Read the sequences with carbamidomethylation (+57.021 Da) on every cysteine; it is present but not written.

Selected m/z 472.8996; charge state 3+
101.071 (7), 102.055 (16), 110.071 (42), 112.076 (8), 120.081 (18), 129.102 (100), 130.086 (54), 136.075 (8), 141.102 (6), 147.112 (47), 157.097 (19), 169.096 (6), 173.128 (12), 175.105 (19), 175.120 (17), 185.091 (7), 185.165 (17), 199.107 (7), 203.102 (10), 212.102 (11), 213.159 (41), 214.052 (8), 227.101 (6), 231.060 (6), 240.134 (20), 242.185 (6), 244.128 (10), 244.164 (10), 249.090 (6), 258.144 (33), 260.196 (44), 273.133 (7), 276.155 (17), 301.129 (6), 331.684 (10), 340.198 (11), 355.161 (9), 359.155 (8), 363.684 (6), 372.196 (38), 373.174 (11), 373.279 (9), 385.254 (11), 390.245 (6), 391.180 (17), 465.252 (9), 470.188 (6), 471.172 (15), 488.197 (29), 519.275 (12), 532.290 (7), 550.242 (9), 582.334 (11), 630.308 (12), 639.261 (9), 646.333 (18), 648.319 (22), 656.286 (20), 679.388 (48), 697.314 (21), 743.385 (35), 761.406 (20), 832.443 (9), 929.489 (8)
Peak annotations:
y1 +K	147.112
y2 +E	276.155
y3 +D	391.180
y4 +K	519.275
y5 +E	648.319
y6 +I	761.406
y7 +A	832.443
y8 +P	929.489
y8^2	465.252
b2 +KD	244.128
b3 +D	359.155
b4 +E	488.197
b6 +PA	656.286
y1-H2O	129.102
y1-NH3	130.086
y2-H2O	258.144
y3-H2O	373.174
y5-H2O	630.308
y6-H2O	743.385
y6-H2O^2	372.196
b2-NH3	227.101
b4-H2O	470.188
b4-NH3	471.172
b6-NH3	639.261
internal PA-CO	141.102
internal PA	169.096
internal DD	231.060
E immonium	102.055
Leading candidate: KDDEPAIEKDEK
Certainty: 99%
PTMs: none
Formula: C59H97N15O25
Theoretical neutral mass: 1415.6780 Da
Mass error: -0.7 ppm
Matched intensity: 52%
Bonds covered: 10 of 11
From protein: Sperm-associated antigen 17 (MEDL_44342, A0A8S3TML4)
Location: 261-272
Measured neutral mass: 1415.677 Da
Stretches of unproven order: K1-D2

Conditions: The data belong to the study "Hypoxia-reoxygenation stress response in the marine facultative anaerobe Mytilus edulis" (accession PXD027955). The sample comes from Mytilus edulis. Experimental condition: material: digestive gland mitochondria; extract: phosphoprotein enrichment; treatment: normoxic control. Enzyme used for proteolysis: trypsin. Measured on Q Exactive.